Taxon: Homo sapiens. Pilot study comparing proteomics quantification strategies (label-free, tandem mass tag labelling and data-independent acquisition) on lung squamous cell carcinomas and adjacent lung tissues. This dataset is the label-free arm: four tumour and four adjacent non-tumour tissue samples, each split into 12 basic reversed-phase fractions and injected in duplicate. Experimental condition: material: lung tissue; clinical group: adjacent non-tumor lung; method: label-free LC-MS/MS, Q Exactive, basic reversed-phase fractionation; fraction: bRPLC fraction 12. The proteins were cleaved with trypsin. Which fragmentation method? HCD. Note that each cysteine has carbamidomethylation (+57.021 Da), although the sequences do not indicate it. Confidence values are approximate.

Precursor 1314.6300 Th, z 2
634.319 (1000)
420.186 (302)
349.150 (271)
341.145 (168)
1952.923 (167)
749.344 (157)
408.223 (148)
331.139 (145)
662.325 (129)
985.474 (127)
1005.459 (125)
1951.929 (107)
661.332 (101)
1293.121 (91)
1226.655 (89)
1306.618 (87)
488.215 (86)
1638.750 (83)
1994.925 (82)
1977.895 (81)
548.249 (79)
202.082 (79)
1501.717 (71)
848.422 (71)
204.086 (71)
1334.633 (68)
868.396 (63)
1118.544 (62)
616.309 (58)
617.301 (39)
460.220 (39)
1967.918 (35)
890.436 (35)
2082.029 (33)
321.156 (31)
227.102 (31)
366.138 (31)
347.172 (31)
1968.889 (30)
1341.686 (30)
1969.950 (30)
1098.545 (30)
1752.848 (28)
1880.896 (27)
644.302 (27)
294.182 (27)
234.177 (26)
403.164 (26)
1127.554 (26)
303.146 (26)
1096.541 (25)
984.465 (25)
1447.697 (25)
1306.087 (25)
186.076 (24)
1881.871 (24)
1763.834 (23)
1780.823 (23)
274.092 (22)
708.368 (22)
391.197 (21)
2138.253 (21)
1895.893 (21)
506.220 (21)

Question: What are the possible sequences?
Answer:
1) [Carbamyl]-GTFAQLSELHCDKLHVDPENFK (prob. 0.99)

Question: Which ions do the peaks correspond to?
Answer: 202.082 b(2)+ | 227.102 internal-PE | 294.182 y(2)+ | 321.156 a(3)+ | 331.139 b(3)-H2O+ | 341.145 internal-PEN | 347.172 internal-FAQ | 349.150 b(3)+ | 391.197 y(3)-NH3+ | 408.223 y(3)+ | 420.186 b(4)+ | 488.215 internal-PENF | 548.249 b(5)+ | 616.309 y(5)-H2O+ | 617.301 y(5)-NH3+ | 634.319 y(5)+ | 644.302 b(11)++ | 661.332 b(6)+ | 749.344 y(6)+ | 848.422 y(7)+ | 984.465 y(16)++ | 985.474 y(8)+ | 1096.541 y(18)-NH3++ | 1098.545 y(9)+ | 1127.554 b(10)+ | 1226.655 y(10)+ | 1341.686 y(11)+ | 1501.717 y(12)+ | 1638.750 y(13)+ | 1752.848 a(15)+ | 1763.834 b(15)-NH3+ | 1780.823 b(15)+ | 1880.896 y(15)+ | 1967.918 y(16)+ | 1977.895 b(17)-NH3+ | 1994.925 b(17)+

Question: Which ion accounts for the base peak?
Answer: m/z 634.319 corresponds to y(5)+, i.e. the last 5 residues (PENFK), charge 1+.